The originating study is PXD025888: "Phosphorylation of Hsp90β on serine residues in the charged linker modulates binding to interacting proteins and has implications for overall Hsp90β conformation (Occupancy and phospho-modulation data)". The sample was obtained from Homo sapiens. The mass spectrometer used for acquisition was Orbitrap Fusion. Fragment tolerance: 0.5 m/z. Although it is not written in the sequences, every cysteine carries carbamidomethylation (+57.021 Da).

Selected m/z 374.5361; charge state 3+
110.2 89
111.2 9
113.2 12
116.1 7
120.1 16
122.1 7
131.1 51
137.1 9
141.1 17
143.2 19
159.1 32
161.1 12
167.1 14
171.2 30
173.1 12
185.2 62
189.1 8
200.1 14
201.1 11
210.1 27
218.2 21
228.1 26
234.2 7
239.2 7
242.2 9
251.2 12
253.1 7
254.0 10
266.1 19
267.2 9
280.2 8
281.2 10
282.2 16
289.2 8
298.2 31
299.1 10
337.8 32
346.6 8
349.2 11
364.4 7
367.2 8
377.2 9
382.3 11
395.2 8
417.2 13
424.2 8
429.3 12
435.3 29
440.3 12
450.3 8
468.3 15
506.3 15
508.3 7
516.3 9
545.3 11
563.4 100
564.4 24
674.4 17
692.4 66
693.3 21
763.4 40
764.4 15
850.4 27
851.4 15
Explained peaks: y1 185.2; y2 298.2; y3 435.3; y3^2+ 218.2; y4 506.3; y5 563.4; y5^2+ 282.2; y6 692.4; y6^2+ 346.6; y7 763.4; y7^2+ 382.3; y8 850.4; b2 171.2; y2-NH3 281.2; y6-H2O^2+ 337.8; a2 143.2; b6^2+ or y2-H2O 280.2; imm(H) 110.2; y5 isotope 564.4; y6 isotope 693.3; y7 isotope 764.4; y8 isotope 851.4
Candidate: LGTSAEGAHLR[Label:13C(6)15N(4)], high, 99%
Elemental formula: C40[13C]6H78N12[15N]4O16 | Bond coverage: 9 of 10 | Protein: Rab3 GTPase-activating protein catalytic subunit (RAB3GAP1, Q15042) | Protein positions: 661-671 | Measured neutral mass: 1120.586 Da | Order taken from the database: L1-G2